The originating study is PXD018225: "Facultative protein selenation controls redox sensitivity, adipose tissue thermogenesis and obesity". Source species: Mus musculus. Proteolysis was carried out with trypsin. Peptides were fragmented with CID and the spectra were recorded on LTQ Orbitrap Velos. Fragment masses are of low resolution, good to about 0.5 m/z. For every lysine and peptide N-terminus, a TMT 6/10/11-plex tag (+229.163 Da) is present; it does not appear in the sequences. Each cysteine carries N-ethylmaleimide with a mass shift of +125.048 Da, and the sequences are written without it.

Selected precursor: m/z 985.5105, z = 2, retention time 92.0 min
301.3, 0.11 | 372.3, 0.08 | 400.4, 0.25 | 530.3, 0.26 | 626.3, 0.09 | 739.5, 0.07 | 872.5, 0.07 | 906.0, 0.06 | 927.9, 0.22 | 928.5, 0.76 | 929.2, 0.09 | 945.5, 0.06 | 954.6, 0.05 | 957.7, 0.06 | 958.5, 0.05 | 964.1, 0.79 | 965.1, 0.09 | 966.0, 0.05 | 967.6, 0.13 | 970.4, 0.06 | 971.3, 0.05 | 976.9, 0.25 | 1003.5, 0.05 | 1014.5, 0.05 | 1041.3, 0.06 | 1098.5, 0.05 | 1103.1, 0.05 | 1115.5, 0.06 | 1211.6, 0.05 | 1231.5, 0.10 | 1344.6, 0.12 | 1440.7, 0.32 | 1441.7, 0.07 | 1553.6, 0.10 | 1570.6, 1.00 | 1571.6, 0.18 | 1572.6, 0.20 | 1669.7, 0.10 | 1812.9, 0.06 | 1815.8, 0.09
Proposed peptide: AVPELCMLNDLQNR
Estimated confidence: confident, 99%
Calculated monoisotopic mass: 1968.9964 Da
Error: +5.1 ppm
Share of listed intensity explained: 50%
Bonds covered: 8 of 13
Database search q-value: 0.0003
Ions assigned: 301.3 [b1+], 372.3 [a2+], 400.4 [b2+], 530.3 [y4+], 626.3 [b4+], 739.5 [b5+], 872.5 [y7+], 967.6 [b6+], 1003.5 [y8+], 1098.5 [b7+], 1211.6 [b8+], 1231.5 [y9+], 1344.6 [y10+], 1440.7 [b10+], 1441.7 [b10+ 13C], 1553.6 [b11+ or y12-NH3+], 1570.6 [y12+], 1571.6 [y12+ 13C], 1669.7 [y13+]